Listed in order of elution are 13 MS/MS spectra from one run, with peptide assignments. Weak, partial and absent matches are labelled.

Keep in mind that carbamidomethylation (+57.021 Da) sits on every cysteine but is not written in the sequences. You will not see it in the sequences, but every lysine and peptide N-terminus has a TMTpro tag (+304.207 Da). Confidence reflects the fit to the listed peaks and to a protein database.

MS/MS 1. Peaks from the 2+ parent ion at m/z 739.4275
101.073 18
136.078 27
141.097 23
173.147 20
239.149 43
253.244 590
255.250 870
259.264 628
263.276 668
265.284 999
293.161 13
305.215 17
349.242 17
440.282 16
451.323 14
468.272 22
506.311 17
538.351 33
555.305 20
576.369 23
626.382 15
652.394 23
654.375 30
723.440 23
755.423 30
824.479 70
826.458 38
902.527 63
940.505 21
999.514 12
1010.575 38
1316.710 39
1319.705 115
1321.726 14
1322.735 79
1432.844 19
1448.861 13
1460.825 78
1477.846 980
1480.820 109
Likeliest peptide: YSVTANSK (very likely)
Peak assignments: 136.078: imm Y | 305.215: tag ion | 440.282: a1 | 451.323: y1 | 468.272: b1 | 538.351: y2 | 555.305: b2 | 626.382: a3 | 652.394: y3 | 654.375: b3 | 723.440: y4 | 755.423: b4 | 824.479: y5 | 826.458: b5 | 940.505: b6 | 1010.575: y7 | 1477.846: p

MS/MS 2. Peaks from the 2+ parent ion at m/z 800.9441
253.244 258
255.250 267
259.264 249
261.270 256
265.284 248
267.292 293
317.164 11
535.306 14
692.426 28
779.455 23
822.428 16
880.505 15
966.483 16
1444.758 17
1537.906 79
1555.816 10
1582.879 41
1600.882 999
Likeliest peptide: TEWTSGPSK (very likely)
Peak assignments: 535.306: b2 | 692.426: y4 | 779.455: y5 | 822.428: b4 | 880.505: y6 | 966.483: b6 | 1600.882: p

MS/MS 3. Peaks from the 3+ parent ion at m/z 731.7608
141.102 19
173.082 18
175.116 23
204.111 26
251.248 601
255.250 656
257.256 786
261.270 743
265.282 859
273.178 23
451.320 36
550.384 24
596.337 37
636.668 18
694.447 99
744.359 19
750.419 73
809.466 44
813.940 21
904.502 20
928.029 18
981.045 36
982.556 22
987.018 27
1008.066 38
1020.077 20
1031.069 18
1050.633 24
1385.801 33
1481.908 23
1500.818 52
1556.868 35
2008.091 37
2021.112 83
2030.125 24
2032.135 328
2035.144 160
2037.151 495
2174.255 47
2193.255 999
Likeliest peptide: QYDKLQDGSVK (very likely)
Peak assignments: 451.320: y1 | 550.384: y2 | 596.337: b2 | 694.447: y4 | 750.419: b7²⁺ | 809.466: y5 | 813.940: b9-NH3²⁺ | 1556.868: b8

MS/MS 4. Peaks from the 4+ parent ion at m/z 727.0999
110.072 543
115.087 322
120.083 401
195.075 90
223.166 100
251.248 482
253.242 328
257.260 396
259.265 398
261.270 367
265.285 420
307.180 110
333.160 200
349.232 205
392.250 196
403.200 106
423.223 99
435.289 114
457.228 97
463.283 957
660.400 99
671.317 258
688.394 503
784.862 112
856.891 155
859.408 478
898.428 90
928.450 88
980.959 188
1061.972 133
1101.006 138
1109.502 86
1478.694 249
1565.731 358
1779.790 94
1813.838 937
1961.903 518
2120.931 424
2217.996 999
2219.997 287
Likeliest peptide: SAPQPCFTFSHPNRDPMIDNNR (near certain)
Peak assignments: 110.072: imm H | 120.083: imm F | 392.250: b1 | 403.200: y3 | 435.289: a2 | 463.283: b2 | 660.400: a4 | 671.317: y11²⁺ | 688.394: b4 | 856.891: y14²⁺ | 859.408: y7 | 898.428: y15-H2O²⁺ | 928.450: b6-NH3 | 980.959: y16²⁺ | 1109.502: y18²⁺ | 1478.694: y12 | 1565.731: y13 | 1813.838: y15 | 2120.931: y17 | 2217.996: y18

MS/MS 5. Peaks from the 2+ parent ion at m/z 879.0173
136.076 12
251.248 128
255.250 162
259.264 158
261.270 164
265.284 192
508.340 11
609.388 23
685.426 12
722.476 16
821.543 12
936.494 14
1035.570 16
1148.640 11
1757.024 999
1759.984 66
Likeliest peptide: SNSETIVITGK (very likely)
Peak assignments: 508.340: y2 | 609.388: y3 | 722.476: y4 | 821.543: y5 | 936.494: b6 | 1035.570: b7 | 1148.640: b8 | 1757.024: p

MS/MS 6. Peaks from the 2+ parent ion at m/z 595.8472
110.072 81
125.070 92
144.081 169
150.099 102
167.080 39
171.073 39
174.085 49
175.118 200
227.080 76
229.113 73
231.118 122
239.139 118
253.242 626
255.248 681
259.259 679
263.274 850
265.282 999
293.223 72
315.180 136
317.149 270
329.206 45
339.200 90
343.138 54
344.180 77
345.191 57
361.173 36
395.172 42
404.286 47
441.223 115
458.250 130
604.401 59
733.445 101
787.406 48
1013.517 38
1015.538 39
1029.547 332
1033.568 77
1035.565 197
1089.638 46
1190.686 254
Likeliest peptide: VLSEPWR (toss-up)
Peak assignments: 175.118: y1 | 404.286: b1 | 441.223: y3-NH3 | 458.250: y3 | 604.401: b3 | 733.445: b4 | 787.406: y6 | 1190.686: p

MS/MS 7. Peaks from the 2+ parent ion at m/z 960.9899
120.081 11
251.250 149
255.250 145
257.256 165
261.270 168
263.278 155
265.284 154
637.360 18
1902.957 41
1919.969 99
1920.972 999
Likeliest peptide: FANPEDCAGFGK (toss-up)
Peak assignments: 120.081: imm F | 637.360: b3 | 1920.972: p

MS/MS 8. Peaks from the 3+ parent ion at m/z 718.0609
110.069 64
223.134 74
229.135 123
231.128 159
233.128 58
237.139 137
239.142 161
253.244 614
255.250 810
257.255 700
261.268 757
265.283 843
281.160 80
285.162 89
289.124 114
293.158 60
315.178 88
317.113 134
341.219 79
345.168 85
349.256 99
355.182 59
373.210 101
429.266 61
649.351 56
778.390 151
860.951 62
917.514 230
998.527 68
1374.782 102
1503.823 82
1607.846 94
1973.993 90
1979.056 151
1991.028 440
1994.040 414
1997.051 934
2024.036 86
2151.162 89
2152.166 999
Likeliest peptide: ASGEEISTRPFQLVTGR (likely)
Peak assignments: 315.178: y3-H2O | 649.351: b4 | 778.390: b5 | 860.951: b13²⁺ | 917.514: y8 | 1374.782: y12 | 1503.823: y13 | 1607.846: b12 | 2152.166: p

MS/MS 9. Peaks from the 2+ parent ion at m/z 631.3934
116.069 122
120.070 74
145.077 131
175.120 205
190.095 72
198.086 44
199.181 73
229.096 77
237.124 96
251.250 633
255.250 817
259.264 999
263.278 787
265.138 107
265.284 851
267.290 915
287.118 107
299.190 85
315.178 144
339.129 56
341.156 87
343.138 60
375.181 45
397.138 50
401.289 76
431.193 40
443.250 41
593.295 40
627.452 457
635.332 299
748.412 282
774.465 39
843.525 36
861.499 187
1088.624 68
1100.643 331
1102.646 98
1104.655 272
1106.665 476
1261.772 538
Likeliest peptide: NTDLIILR (very likely)
Peak assignments: 175.120: y1 | 401.289: y3 | 627.452: y5 | 635.332: b3 | 748.412: b4 | 843.525: y7 | 861.499: b5 | 1261.772: p

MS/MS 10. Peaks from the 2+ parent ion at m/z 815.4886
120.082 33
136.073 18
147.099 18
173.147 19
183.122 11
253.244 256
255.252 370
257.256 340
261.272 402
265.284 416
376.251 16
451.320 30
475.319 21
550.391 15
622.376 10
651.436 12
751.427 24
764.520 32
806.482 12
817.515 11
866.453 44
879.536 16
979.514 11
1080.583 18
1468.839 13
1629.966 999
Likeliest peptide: AVFEDLTVK (very likely)
Peak assignments: 120.082: imm F | 376.251: b1 | 451.320: y1 | 475.319: b2 | 550.391: y2 | 622.376: b3 | 651.436: y3 | 751.427: b4 | 764.520: y4 | 806.482: p-H2O²⁺ | 866.453: b5 | 879.536: y5 | 1080.583: b7 | 1629.966: p

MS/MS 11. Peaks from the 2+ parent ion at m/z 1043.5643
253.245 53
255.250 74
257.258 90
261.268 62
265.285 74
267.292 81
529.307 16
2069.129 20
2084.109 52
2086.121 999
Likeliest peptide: DIQWPNGITLDIPSGR (toss-up)
Peak assignments: 529.307: y5 | 2086.121: p

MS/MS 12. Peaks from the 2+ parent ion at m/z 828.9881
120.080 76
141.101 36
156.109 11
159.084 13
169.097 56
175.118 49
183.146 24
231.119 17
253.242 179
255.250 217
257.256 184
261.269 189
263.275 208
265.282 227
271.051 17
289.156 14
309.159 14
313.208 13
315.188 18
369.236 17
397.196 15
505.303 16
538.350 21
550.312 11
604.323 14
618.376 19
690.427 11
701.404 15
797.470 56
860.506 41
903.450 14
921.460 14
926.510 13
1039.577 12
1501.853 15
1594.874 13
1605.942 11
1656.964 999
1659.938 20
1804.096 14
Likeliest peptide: AELLEPLMPAIR (very likely)
Peak assignments: 175.118: y1 | 618.376: b3 | 797.470: y7 | 860.506: b5 | 926.510: y8 | 1039.577: y9 | 1656.964: p

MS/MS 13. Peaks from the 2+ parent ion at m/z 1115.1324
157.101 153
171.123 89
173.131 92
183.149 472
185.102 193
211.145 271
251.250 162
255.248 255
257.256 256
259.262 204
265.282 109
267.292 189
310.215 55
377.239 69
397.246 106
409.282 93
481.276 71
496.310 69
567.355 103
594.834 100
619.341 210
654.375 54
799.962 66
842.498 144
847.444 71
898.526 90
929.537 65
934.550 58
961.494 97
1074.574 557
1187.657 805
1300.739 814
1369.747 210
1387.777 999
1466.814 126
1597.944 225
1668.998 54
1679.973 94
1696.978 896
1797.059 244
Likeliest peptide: DQAVENILLSPLVVASSLG (near certain)
Peak assignments: 183.149: int PL-CO | 211.145: int PL | 310.215: int PLV | 397.246: int SPLV | 409.282: int PLVV | 619.341: b3 | 842.498: y9 | 847.444: b5 | 929.537: y10 | 961.494: b6 | 1074.574: b7 | 1187.657: b8 | 1300.739: b9 | 1369.747: b10-H2O | 1387.777: b10 | 1466.814: b11-H2O | 1679.973: b13-NH3 | 1696.978: b13

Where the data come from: The sample is from Cricetulus griseus. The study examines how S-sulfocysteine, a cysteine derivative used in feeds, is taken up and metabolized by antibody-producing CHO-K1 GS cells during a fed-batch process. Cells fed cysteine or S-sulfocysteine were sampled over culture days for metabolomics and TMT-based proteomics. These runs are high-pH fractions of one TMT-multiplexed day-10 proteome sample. Sample conditions: run type: fraction series; strain: CHO-K1 GS; material: cells; extract: tryptic peptides, high pH reversed-phase fraction; fraction: fraction 3. The protein sample was treated with trypsin for digestion. Analysis was carried out on timsTOF Pro.